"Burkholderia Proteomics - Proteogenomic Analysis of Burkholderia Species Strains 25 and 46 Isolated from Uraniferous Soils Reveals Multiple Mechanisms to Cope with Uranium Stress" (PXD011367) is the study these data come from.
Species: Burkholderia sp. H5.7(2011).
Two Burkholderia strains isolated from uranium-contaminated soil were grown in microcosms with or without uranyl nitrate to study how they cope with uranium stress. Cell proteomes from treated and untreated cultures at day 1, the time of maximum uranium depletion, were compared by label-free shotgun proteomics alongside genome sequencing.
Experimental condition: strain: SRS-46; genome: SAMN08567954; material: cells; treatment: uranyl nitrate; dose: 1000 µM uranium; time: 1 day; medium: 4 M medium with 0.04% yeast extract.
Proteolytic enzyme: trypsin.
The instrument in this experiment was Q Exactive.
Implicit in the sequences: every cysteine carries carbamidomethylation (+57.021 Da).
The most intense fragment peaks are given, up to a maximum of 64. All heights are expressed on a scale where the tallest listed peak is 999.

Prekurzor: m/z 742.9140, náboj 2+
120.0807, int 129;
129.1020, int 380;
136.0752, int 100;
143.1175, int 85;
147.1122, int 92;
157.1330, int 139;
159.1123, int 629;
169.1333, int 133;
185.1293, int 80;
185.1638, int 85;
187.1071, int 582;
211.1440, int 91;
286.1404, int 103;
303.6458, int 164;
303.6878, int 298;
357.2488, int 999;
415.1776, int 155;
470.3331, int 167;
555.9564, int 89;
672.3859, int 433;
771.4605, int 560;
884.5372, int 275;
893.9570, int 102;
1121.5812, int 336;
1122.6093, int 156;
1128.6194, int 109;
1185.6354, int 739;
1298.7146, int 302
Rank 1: SVIGDEIVSDIPLK [near certain]
Modified residues: none; Elemental formula: C66H113N15O23; Precursor neutral mass: 1483.813 Da
Fragment ions: y1-18 129.1020, y1 147.1122, a2 159.1123, b2 187.1071, internal IP 211.1440, internal IGD 286.1404, y3 357.2488, y4 470.3331, y6 672.3859, y7 771.4605, y8 884.5372, y10 1128.6194, y11 1185.6354, y12 1298.7146